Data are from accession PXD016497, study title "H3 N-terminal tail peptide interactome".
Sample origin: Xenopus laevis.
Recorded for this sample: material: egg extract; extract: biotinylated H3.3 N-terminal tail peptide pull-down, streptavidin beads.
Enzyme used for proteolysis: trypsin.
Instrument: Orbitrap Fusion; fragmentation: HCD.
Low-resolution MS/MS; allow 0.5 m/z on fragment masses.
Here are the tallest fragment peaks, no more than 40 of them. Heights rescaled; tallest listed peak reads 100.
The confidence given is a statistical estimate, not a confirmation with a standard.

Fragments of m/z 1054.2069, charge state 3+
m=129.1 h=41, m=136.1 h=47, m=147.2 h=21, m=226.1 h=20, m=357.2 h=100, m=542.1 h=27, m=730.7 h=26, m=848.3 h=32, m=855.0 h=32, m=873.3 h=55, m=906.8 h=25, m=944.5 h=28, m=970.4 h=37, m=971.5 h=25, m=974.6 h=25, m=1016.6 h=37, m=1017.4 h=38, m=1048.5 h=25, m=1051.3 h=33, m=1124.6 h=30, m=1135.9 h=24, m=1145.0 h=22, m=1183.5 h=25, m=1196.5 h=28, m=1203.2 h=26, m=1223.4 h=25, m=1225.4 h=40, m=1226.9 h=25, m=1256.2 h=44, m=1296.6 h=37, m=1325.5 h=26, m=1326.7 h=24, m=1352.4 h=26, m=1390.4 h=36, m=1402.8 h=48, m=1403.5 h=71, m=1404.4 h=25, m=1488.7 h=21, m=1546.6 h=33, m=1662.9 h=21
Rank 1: LGNPTRSEDLIEYGPFKDIAAWSQDPLK 90%
Calculated monoisotopic mass: 3159.5877 Da | Matched intensity: 50% | Bond coverage: 12 of 27 | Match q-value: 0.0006 | Observed mass: 3159.599 Da | Order not shown by the fragments: G2-P4, T5-D9, G14-D18, I19-A20, W22-D25, P26-L27
Fragment assignments: {"y(1)": 147.2, "y(3)": 357.2, "y(7)": 873.3, "y(8)": 944.5, "y(24) 2+": 1390.4, "y(27) 3+": 1016.6, "b(9)": 970.4, "b(10) 2+": 542.1, "b(11)": 1196.5, "b(12)": 1325.5, "b(13)": 1488.7, "b(18) 2+": 1017.4, "b(25) 2+": 1402.8, "y(1)-H2O": 129.1, "b(21)-H2O 2+ or b(21)-NH3 2+": 1135.9, "parent-H2O 3+": 1048.5, "imm(Y)": 136.1, "b(9) M+1": 971.5}